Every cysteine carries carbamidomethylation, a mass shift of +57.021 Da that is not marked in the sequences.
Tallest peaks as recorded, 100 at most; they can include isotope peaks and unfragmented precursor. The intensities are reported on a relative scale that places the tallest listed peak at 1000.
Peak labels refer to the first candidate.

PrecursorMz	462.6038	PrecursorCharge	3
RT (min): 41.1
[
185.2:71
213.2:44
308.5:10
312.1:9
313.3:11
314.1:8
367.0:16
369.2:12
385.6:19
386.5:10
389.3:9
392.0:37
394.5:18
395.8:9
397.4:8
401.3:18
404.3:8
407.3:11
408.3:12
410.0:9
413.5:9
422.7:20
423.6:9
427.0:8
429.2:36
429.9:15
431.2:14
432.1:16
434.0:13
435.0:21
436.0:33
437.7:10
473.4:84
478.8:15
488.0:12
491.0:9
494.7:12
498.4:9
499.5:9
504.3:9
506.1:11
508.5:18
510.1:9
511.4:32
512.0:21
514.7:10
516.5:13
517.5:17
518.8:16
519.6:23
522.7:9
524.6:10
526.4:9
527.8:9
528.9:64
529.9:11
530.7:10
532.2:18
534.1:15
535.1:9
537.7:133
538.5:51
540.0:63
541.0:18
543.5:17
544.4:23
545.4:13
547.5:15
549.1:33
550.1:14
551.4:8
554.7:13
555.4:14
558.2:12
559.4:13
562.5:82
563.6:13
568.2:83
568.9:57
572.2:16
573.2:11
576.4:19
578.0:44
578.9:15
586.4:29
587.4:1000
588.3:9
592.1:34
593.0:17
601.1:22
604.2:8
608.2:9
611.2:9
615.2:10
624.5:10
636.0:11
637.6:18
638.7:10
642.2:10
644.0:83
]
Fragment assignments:
586.4: y5
537.7: y10²⁺
587.4: y11²⁺
644.0: y12²⁺
213.2: b2
185.2: a2
473.4: y4 or y9²⁺
Best candidate: VIVESASNIPKTK, 99%
Monoisotopic mass: 1384.7926 Da | Precursor mass error: -2.2 ppm | Bonds covered: 4 of 12 | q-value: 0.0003 | From protein: Myoferlin (MYOF, F1N3I4) | Residues: 4-16 | Protein's organism: Bos taurus | Order not shown by the fragments: E4-N8, I9-K13

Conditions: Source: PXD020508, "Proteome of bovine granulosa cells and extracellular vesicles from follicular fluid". Species: Bos taurus. Cleaved with trypsin. Data were collected on LTQ Orbitrap Velos. Low-resolution MS/MS; allow 0.5 m/z on fragment masses.